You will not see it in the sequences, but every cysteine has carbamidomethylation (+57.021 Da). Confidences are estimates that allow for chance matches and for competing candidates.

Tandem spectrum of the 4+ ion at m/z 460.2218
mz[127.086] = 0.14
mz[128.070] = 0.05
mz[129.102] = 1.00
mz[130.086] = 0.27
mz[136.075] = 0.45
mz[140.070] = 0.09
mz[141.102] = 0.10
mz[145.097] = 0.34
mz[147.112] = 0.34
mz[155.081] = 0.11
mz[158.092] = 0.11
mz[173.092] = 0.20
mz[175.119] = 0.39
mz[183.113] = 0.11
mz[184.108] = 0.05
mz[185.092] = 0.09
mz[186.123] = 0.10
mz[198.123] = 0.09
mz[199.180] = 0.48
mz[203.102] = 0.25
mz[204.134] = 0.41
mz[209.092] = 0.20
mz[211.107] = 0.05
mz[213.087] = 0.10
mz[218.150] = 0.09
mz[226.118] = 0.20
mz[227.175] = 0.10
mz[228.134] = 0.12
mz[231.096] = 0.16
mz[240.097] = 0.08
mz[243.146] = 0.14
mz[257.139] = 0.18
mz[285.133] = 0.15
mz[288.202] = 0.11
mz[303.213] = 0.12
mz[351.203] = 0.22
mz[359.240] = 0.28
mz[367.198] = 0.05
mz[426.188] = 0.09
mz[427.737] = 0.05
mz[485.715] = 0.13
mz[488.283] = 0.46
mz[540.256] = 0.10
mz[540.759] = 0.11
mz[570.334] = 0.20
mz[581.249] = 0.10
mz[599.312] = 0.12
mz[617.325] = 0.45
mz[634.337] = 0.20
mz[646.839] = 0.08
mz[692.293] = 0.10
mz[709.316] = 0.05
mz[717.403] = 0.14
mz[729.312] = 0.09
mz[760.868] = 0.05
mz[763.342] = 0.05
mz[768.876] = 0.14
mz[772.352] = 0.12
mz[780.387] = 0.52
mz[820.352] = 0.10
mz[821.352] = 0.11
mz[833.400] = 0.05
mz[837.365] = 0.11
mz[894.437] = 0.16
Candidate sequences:
1) ATEEDRNKNYEEALR (very strong, 99%)
Theoretical neutral mass: 1836.8602 Da
Error: -1.2 ppm
Cleavages seen: 10 of 14
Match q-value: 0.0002
Peak labels: 175.119 is y1 | 288.202 is y2 | 359.240 is y3 | 488.283 is y4 | 617.325 is y5 | 780.387 is y6 | 894.437 is y7 | 646.839 is y10 2+ | 768.876 is y12 2+ | 833.400 is y13 2+ | 173.092 is b2 | 158.092 is y1-NH3 | 599.312 is y5-H2O | 155.081 is b2-H2O | 145.097 is a2 | 136.075 is imm. Y

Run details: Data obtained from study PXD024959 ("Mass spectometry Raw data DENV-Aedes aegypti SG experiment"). Species listed for the study: Aedes aegypti and Dengue virus. Proteolysis was carried out with trypsin.